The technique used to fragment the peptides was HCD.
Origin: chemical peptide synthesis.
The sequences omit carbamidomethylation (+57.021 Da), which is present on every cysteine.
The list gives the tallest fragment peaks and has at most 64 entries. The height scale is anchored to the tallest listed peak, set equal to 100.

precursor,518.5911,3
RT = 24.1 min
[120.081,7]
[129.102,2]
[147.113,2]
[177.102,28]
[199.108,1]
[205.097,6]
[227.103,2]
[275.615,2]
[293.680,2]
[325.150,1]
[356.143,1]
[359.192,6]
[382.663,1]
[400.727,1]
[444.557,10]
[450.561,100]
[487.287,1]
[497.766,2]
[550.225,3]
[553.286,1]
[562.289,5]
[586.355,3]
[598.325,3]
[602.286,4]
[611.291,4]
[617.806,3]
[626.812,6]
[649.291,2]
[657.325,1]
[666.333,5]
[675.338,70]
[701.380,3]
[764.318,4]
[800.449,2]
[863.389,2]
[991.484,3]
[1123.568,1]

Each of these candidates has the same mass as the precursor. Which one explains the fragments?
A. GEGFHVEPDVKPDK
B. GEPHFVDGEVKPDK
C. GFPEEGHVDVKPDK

The answer is C. The counts of b and y ions that match are 6 for A, 5 for B and 14 for C.

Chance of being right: 0.99
Marked peaks: [(450.56, "y12(3+)"), (675.34, "y12(2+)"), (177.10, "a2"), (120.08, "imm F"), (626.81, "y11(2+)"), (205.10, "b2"), (359.19, "y3"), (666.33, "y12-H2O(2+)"), (562.29, "y10(2+)"), (550.23, "int PEEGH"), (586.36, "y5"), (701.38, "y6"), (617.81, "y11-H2O(2+)"), (227.10, "int PE"), (129.10, "y1-H2O"), (649.29, "int PEEGHV"), (147.11, "y1"), (293.68, "y5(2+)"), (800.45, "y7"), (497.77, "y9(2+)"), (487.29, "y4"), (400.73, "y7(2+)"), (199.11, "int PE-CO"), (553.29, "y10-H2O(2+)"), (1123.57, "y10"), (356.14, "int PEE")]